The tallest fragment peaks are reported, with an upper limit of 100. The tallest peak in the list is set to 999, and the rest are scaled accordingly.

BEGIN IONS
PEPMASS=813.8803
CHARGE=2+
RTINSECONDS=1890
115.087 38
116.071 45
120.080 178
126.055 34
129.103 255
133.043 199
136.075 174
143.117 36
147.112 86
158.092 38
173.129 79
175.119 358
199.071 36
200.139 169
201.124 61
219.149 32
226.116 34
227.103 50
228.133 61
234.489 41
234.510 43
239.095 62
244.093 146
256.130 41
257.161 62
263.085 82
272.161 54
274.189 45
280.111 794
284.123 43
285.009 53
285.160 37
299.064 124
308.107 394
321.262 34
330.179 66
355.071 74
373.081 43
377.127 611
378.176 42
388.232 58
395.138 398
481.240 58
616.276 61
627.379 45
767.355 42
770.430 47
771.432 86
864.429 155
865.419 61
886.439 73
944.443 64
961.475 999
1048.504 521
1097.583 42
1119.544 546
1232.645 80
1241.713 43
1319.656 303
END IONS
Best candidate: C[+57.0215]FSIASPPSYENVR
P(correct): 99%
Lower-ranked matches: none
Theoretical neutral mass: 1625.7508 Da
Error: -2.9 ppm
Protein match: Rho-related GTP-binding protein RhoG (RHOG, P84095)
Organism: Homo sapiens
Measured neutral mass: 1625.746 Da
Ion assignments: [(175.119, "y1"), (274.189, "y2"), (388.232, "y3"), (767.355, "y6"), (864.429, "y7"), (961.475, "y8"), (481.240, "y8++"), (1048.504, "y9"), (1119.544, "y10"), (1232.645, "y11"), (1319.656, "y12"), (308.107, "b2"), (395.138, "b3"), (158.092, "y1-NH3"), (257.161, "y2-NH3"), (944.443, "y8-NH3"), (377.127, "b3-H2O"), (133.043, "a1"), (280.111, "a2"), (173.129, "internal-SI-CO"), (201.124, "internal-SI"), (244.093, "internal-EN"), (256.130, "internal-ASP"), (272.161, "internal-SIA"), (120.080, "immonium F"), (136.075, "immonium Y")]

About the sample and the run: Origin (species): Homo sapiens. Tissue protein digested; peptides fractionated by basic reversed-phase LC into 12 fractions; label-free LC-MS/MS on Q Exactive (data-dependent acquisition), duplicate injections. Recorded for this sample: material: lung tissue; clinical group: lung squamous cell carcinoma tumor; method: label-free LC-MS/MS, Q Exactive, basic reversed-phase fractionation; fraction: bRPLC fraction 07. The spectra were recorded with HCD fragmentation.